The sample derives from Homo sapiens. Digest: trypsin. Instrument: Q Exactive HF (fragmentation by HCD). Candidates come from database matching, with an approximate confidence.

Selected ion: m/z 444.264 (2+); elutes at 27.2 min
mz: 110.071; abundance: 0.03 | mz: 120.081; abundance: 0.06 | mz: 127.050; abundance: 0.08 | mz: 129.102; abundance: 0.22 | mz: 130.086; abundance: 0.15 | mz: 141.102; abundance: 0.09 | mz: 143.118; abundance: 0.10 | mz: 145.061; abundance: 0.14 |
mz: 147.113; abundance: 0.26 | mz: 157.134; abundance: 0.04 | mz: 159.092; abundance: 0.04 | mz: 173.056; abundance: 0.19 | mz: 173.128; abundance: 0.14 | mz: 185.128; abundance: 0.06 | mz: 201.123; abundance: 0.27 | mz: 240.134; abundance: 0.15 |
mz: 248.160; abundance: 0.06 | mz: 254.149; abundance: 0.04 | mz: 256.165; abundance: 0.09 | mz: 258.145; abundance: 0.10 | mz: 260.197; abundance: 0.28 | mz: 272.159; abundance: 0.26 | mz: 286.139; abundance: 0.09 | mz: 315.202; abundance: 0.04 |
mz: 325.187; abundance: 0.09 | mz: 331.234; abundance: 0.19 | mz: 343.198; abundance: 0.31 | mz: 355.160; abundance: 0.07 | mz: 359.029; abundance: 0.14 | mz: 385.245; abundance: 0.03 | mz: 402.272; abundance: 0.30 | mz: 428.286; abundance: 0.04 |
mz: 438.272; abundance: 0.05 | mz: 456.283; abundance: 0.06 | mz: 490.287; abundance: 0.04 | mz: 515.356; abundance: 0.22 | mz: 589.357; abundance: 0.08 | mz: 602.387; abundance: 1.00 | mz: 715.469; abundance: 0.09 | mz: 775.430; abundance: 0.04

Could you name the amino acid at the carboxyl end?
The residue is lysine (K).

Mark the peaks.
y1 (147.113), y2 (260.197), b3 (272.159), b4 (343.198), b5 (456.283), y1-H2O (129.102), y1-NH3 (130.086), b3-H2O (254.149), b4-H2O (325.187), b5-H2O (438.272), a2 (143.118), a4 (315.202), a5 (428.286), int LDG (286.139)

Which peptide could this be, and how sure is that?
GITALDGLK (confidence 0.98)

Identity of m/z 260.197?
The peak at m/z 260.197 is assigned to y2, which represents the last 2 residues (LK), charge 1+.

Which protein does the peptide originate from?
APRG1 tumor suppressor candidate (APRG1, Q8IVJ8), residues 114 to 122.

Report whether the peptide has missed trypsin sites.
Zero missed sites.

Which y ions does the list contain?
y1 and y2.